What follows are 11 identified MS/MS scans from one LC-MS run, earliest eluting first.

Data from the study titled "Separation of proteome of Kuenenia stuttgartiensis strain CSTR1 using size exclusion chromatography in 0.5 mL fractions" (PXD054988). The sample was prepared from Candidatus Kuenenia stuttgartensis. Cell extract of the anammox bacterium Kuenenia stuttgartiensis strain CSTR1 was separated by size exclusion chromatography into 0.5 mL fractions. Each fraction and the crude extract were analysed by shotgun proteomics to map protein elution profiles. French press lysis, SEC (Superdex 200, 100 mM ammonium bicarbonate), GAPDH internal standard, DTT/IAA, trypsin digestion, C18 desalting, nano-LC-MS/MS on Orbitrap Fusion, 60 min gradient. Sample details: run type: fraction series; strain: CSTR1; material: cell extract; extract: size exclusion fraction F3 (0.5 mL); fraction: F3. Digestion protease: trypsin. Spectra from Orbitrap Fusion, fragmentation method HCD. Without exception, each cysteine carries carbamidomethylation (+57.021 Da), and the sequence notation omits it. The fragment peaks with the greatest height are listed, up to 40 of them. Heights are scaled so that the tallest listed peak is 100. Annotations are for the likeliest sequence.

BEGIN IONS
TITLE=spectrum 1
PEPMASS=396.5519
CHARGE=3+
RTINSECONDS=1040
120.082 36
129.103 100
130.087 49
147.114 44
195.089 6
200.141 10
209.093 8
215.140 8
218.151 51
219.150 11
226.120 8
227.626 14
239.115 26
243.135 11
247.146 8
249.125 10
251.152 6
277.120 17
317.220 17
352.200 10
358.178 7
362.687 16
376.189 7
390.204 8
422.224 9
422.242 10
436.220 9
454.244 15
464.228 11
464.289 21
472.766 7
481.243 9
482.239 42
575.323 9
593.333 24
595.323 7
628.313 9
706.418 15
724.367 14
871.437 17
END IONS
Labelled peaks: 147.114 [y1+], 218.151 [y2+], 317.220 [y3+], 464.289 [y4+], 593.333 [y5+], 706.418 [y6+], 422.242 [y7++], 472.766 [y8++], 482.239 [b4+], 595.323 [b5+], 724.367 [b6+], 362.687 [b6++], 871.437 [b7+], 436.220 [b7++], 129.103 [y1-H2O+], 130.087 [y1-NH3+], 200.141 [y2-H2O+], 575.323 [y5-H2O+], 226.120 [b2-H2O+], 464.228 [b4-H2O+], 454.244 [a4+], 215.140 [internal-IE-CO], 219.150 [internal-FV-CO], 239.115 [internal-TH], 243.135 [internal-IE], 247.146 [internal-FV], 249.125 [internal-EF-CO], 251.152 [internal-HI], 277.120 [internal-EF], 352.200 [internal-THI], 358.178 [internal-EFV-H2O], 376.189 [internal-EFV], 390.204 [internal-IEF], 481.243 [internal-THIE], 120.082 [imm. F]
Hits:
1. DKTHIEFVAK: very high
Molecular formula: C54H86N14O16
Calculated mass: 1186.6346 Da
Bonds covered: 8 of 9
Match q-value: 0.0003
Protein: Putative undeca heme containing cytochrome c protein (torC, Q1Q0V4)
Position in protein: 135-144
Measured neutral mass: 1186.634 Da

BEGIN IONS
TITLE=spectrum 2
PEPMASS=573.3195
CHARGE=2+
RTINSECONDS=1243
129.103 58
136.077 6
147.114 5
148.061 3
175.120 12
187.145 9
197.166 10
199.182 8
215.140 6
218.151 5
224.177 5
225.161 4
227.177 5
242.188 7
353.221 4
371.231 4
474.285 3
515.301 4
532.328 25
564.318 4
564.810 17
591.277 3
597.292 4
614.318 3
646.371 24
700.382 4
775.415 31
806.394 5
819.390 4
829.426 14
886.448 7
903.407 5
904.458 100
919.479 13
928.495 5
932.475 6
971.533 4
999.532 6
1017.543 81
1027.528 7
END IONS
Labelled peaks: 175.120 [y1+], 532.328 [y4+], 646.371 [y5+], 775.415 [y6+], 904.458 [y7+], 1017.543 [y8+], 242.188 [b2+], 371.231 [b3+], 614.318 [b5+], 971.533 [b8+], 515.301 [y4-NH3+], 886.448 [y7-H2O+], 999.532 [y8-H2O+], 224.177 [b2-H2O+], 225.161 [b2-NH3+], 353.221 [b3-H2O+], 597.292 [b5-NH3+], 564.318 [precursor-H2O++], 564.810 [precursor-NH3++]
Hits:
1. KLEENPFIR: very high
Molecular formula: C52H84N14O15
Calculated mass: 1144.6241 Da
Bonds covered: 6 of 8
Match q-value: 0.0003
Measured neutral mass: 1144.624 Da

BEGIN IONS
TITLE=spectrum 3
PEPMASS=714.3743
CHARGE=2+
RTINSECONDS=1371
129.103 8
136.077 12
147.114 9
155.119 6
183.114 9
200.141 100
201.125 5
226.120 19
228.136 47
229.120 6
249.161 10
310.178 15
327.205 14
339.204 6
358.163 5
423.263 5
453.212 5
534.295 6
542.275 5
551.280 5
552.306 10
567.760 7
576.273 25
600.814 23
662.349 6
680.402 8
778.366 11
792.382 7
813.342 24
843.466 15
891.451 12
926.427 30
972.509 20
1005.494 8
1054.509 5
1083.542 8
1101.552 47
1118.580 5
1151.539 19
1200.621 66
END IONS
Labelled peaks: 147.114 [y1+], 310.178 [y2+], 423.263 [y3+], 552.306 [y4+], 680.402 [y5+], 843.466 [y6+], 972.509 [y7+], 1101.552 [y8+], 551.280 [y8++], 1200.621 [y9+], 600.814 [y9++], 228.136 [b2+], 327.205 [b3+], 1005.494 [b8+], 1118.580 [b9+], 129.103 [y1-H2O+], 534.295 [y4-H2O+], 1083.542 [y8-H2O+], 542.275 [y8-H2O++], 200.141 [a2+], 201.125 [internal-VE-CO], 229.120 [internal-VE], 358.163 [internal-VEE], 136.077 [imm. Y]
Hits:
1. NIVEEYKEIYK: very high
Molecular formula: C66H102N14O21
Calculated mass: 1426.7344 Da
Bonds covered: 9 of 10
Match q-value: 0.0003
Protein: Pyruvate, phosphate dikinase (ppsA, Q1Q177)
Position in protein: 183-193
Measured neutral mass: 1426.734 Da

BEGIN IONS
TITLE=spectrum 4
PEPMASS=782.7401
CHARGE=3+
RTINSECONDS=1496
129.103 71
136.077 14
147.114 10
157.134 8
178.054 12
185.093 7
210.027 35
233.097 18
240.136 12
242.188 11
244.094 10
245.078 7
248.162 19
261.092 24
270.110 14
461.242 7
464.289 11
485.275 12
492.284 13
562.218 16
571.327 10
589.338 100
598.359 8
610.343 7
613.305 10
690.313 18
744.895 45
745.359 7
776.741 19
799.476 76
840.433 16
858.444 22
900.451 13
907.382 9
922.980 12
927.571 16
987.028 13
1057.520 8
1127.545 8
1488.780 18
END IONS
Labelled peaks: 147.114 [y1+], 248.162 [y2+], 492.284 [y4+], 589.338 [y5+], 799.476 [y7+], 927.571 [y8+], 464.289 [y8++], 610.343 [y10++], 1488.780 [y13+], 744.895 [y13++], 922.980 [y16++], 987.028 [y17++], 261.092 [b2+], 745.359 [b6+], 858.444 [b7+], 1127.545 [b10+], 129.103 [y1-H2O+], 571.327 [y5-H2O+], 613.305 [b5-H2O+], 840.433 [b7-H2O+], 233.097 [a2+], 776.741 [precursor-H2O+++], 242.188 [internal-LK], 244.094 [internal-EN], 270.110 [internal-PGD], 485.275 [internal-LKEN], 562.218 [internal-PGDYE], 690.313 [internal-PGDYEK], 136.077 [imm. Y]
Hits:
1. EMLKENLPGDYEKPLPPFTK: very high
Molecular formula: C108H168N24O32S
Calculated mass: 2345.1977 Da
Bonds covered: 12 of 19
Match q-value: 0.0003
Protein: Cytochrome c domain-containing protein (KsCSTR_31800, A0A6G7GTE2)
Position in protein: 73-92
Measured neutral mass: 2345.198 Da

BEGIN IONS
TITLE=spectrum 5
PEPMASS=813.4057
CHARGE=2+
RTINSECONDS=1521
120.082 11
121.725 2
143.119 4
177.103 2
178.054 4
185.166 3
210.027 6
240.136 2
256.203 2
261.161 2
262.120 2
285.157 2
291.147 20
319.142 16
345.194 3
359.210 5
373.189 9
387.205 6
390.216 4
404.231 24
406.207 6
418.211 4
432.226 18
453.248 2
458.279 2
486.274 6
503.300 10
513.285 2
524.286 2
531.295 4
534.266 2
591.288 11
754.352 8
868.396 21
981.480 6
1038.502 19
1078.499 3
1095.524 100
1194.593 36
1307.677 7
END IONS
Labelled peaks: 406.207 [y4+], 534.266 [y5+], 591.288 [y6+], 754.352 [y7+], 868.396 [y8+], 981.480 [y9+], 1038.502 [y10+], 1095.524 [y11+], 1194.593 [y12+], 1307.677 [y13+], 319.142 [b4+], 432.226 [b5+], 531.295 [b6+], 1078.499 [y11-NH3+], 513.285 [b6-H2O+], 291.147 [a4+], 404.231 [a5+], 503.300 [a6+], 261.161 [internal-FL], 262.120 [internal-GGF], 285.157 [internal-GIN], 120.082 [imm. F]
Hits:
1. GGGFLVGGINYGQGSSR: very high
Molecular formula: C70H108N22O23
Calculated mass: 1624.7958 Da
Bonds covered: 10 of 16
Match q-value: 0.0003
Protein: Aconitate hydratase A (acnA, Q1Q0V3)
Position in protein: 519-535
Measured neutral mass: 1624.797 Da

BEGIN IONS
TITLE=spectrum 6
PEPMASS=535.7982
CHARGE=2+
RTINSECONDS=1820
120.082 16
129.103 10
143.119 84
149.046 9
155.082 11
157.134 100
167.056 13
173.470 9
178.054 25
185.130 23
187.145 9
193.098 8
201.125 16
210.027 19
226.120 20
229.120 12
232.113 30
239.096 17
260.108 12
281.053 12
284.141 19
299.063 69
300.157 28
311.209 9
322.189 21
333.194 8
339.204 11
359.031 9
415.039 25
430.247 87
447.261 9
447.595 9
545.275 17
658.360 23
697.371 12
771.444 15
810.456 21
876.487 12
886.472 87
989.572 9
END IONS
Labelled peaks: 333.194 [y2+], 430.247 [y3+], 545.275 [y4+], 658.360 [y5+], 771.444 [y6+], 886.472 [y7+], 185.130 [b2+], 300.157 [b3+], 129.103 [y1-H2O+], 157.134 [a2+], 201.125 [internal-ID-CO], 229.120 [internal-ID], 284.141 [internal-PW]
Hits:
1. AIDILDPWK: very high
Molecular formula: C51H79N11O14
Calculated mass: 1069.5808 Da
Bonds covered: 6 of 8
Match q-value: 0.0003
Measured neutral mass: 1069.582 Da

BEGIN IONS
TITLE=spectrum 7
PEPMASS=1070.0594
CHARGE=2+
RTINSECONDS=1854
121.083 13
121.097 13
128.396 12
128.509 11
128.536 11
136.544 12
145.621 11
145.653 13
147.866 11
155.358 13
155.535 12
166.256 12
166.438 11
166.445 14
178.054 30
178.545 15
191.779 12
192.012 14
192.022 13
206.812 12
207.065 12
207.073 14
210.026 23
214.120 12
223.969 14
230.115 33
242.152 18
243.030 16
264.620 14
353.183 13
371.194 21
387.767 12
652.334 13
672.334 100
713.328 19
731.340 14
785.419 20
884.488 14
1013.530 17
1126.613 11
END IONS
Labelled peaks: 672.334 [y7+], 785.419 [y8+], 884.488 [y9+], 1013.530 [y10+], 242.152 [b2+], 371.194 [b3+], 353.183 [b3-H2O+], 652.334 [b6-NH3+]
Hits:
1. QLEIQGACILEVIPNGAADK: high
Molecular formula: C92H155N25O31S
Calculated mass: 2138.1042 Da
Bonds covered: 6 of 19
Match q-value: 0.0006
Protein: Serine protease-like protein (htrA_3, A0A2C9CIJ0)
Position in protein: 279-298
Measured neutral mass: 2138.104 Da

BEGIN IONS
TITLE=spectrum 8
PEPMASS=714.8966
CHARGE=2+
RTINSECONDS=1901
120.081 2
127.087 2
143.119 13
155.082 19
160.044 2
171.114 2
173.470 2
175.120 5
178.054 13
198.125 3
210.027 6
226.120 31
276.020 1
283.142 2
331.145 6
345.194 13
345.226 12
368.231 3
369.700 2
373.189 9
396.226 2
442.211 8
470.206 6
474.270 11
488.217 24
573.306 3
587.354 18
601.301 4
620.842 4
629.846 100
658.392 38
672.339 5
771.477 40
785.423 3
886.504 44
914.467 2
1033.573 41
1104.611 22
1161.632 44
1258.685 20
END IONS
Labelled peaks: 175.120 [y1+], 345.226 [y3+], 474.270 [y4+], 587.354 [y5+], 658.392 [y6+], 771.477 [y7+], 886.504 [y8+], 1033.573 [y9+], 1104.611 [y10+], 1161.632 [y11+], 1258.685 [y12+], 629.846 [y12++], 171.114 [b2+], 396.226 [b5+], 620.842 [y12-H2O++], 143.119 [a2+], 368.231 [a5+], 127.087 [internal-PG-CO], 155.082 [internal-PG], 226.120 [internal-PGA], 373.189 [internal-PGAF], 488.217 [internal-PGAFD], 601.301 [internal-PGAFDL], 120.081 [imm. F]
Hits:
1. GIPGAFDLAIEGIR: very high
Molecular formula: C65H105N17O19
Calculated mass: 1427.7773 Da
Bonds covered: 11 of 13
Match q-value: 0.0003
Protein: Pre-heme d1 synthase (moaA, Q1Q045)
Position in protein: 158-171
Measured neutral mass: 1427.779 Da

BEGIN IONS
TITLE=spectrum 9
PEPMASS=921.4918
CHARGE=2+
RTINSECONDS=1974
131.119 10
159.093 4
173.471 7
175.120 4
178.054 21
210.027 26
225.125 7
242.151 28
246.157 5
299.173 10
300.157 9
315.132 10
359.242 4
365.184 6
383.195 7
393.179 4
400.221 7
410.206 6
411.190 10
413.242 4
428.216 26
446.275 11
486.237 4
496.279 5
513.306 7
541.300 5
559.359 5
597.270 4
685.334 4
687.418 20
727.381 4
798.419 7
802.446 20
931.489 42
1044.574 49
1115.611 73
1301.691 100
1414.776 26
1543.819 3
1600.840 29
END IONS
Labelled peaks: 175.120 [y1+], 246.157 [y2+], 359.242 [y3+], 446.275 [y4+], 559.359 [y5+], 687.418 [y6+], 802.446 [y7+], 931.489 [y8+], 1044.574 [y9+], 1115.611 [y10+], 1301.691 [y11+], 1414.776 [y12+], 1543.819 [y13+], 1600.840 [y14+], 242.151 [b2+], 299.173 [b3+], 428.216 [b4+], 541.300 [b5+], 727.381 [b6+], 798.419 [b7+], 225.125 [b2-NH3+], 410.206 [b4-H2O+], 411.190 [b4-NH3+], 400.221 [a4+], 513.306 [a5+], 300.157 [internal-GEI], 315.132 [internal-QGE], 486.237 [internal-GEIW], 159.093 [imm. W]
Hits:
1. LQGEIWALEDQLSLAR: very high
Molecular formula: C82H132N22O26
Calculated mass: 1840.9683 Da
Bonds covered: 14 of 15
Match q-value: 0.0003
Protein: Uncharacterized protein (KsCSTR_14590, Q1Q1C8)
Position in protein: 118-133
Measured neutral mass: 1840.969 Da

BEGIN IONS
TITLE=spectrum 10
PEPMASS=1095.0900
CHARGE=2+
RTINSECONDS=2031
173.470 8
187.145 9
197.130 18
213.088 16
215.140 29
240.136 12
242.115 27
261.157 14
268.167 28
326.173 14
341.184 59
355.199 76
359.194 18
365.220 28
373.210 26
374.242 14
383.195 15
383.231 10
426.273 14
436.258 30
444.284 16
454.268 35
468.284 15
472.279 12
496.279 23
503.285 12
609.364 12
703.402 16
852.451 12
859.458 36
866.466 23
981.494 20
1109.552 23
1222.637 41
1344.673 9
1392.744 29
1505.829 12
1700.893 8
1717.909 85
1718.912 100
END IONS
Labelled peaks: 261.157 [y2+], 374.242 [y3+], 503.285 [y4+], 703.402 [y6+], 866.466 [y7+], 981.494 [y8+], 1109.552 [y9+], 1222.637 [y10+], 1392.744 [y12+], 1505.829 [y13+], 1717.909 [y15+], 859.458 [y15++], 215.140 [b2+], 373.210 [b4+], 472.279 [b5+], 1700.893 [y15-NH3+], 197.130 [b2-H2O+], 268.167 [b3-H2O+], 355.199 [b4-H2O+], 454.268 [b5-H2O+], 187.145 [a2+], 444.284 [a5+], 213.088 [internal-PD], 326.173 [internal-PDL], 359.194 [internal-TASV], 383.195 [internal-PDLG], 496.279 [internal-PDLGI], 609.364 [internal-PDLGIL], 1718.912 [y15+ iso1]
Hits:
1. ITASVPDLGILQDYSLELNK: very high
Molecular formula: C98H161N23O33
Calculated mass: 2188.1627 Da
Bonds covered: 13 of 19
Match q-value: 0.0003
Protein: Similar to ResB-like c-type cytochrome synthesis protein (resB, Q1PZJ2)
Position in protein: 318-337
Measured neutral mass: 2188.165 Da

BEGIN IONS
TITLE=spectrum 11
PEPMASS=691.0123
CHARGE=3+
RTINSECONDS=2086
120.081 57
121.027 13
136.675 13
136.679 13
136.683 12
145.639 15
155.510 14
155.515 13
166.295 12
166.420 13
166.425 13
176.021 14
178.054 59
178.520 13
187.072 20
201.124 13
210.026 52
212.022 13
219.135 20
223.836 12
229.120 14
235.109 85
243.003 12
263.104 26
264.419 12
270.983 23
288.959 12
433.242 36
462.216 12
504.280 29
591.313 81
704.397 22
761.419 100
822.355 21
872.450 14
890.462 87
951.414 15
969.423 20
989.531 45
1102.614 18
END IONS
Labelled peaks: 433.242 [y5+], 504.280 [y6+], 591.313 [y7+], 704.397 [y8+], 761.419 [y9+], 890.462 [y10+], 989.531 [y11+], 1102.614 [y12+], 263.104 [b2+], 822.355 [b7+], 969.423 [b8+], 201.124 [y2-NH3+], 872.450 [y10-H2O+], 951.414 [b8-H2O+], 235.109 [a2+], 187.072 [internal-EG], 229.120 [internal-VE], 120.081 [imm. F]
Hits:
1. DFETSELFLVEGISAGGTAK: very high
Molecular formula: C92H143N21O33
Calculated mass: 2070.0157 Da
Bonds covered: 10 of 19
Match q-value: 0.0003
Measured neutral mass: 2070.015 Da